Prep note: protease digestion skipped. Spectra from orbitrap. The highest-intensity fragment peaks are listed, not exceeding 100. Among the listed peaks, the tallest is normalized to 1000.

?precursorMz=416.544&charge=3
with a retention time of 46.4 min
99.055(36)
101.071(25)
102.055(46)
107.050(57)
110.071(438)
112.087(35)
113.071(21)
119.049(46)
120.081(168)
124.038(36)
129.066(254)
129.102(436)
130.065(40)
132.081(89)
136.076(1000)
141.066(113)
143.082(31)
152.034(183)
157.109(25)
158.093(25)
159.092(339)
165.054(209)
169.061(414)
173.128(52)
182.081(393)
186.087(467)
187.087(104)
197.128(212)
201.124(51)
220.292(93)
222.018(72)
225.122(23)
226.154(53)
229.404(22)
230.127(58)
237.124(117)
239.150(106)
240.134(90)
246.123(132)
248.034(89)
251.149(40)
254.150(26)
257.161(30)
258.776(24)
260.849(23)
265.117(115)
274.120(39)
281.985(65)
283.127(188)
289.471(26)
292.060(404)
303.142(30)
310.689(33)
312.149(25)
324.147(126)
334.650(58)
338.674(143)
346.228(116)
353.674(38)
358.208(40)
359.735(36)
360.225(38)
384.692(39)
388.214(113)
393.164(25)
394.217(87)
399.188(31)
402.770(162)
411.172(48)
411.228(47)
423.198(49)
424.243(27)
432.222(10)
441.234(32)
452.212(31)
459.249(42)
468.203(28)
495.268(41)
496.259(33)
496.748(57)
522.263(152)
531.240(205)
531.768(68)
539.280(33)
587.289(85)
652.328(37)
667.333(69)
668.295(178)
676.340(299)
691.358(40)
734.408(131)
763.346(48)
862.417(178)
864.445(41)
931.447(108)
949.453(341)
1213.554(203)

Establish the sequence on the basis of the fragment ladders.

The precursor has m/z 416.544 and charge 3+, which gives a neutral mass of 1246.610 Da.

y ladder, starting at 19.018 for water plus a proton, read from the C-terminus:
y1 182.081: +163.063 = Y
y2 283.127: +101.046 = T
y3 411.228: +128.101 = K
y4 539.280: +128.052 = Q
y5 676.340: +137.060 = H
y6 862.417: +186.077 = W
y7 949.453: +87.036 = S
Taking the last y ion from MH+ leaves 298.16 = a gap, left open

Partial sequence: [298.16 Da]SWHQKTY.

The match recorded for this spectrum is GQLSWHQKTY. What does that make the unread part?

GQL accounts for the 298.16 gap (calc. 298.164).
Total: 1246.609 Da calculated, 1246.610 Da from the precursor.

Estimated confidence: 0.99
Interpreted peaks: 101.07 [imm Q] | 110.07 [imm H] | 136.08 [imm Y] | 158.09 [a2] | 159.09 [imm W] | 169.06 [b2-NH3] | 173.13 [int(LS-CO)] | 182.08 [y1] | 186.09 [b2] | 201.12 [int(LS)] | 246.12 [int(SW-CO)] | 257.16 [int(QK)] | 265.12 [y2-H2O] | 274.12 [int(SW)] | 283.13 [y2] | 324.15 [int(WH)] | 338.67 [y5++] | 358.21 [int(QKT)] | 394.22 [int(HQK)] | 411.23 [y3] | 423.20 [y6-NH3++] | 495.27 [int(HQKT)] | 522.26 [y4-NH3] | 531.77 [y8++] | 539.28 [y4] | 587.29 [y9-NH3++] | 676.34 [y5] | 862.42 [y6] | 931.45 [y7-H2O] | 949.45 [y7]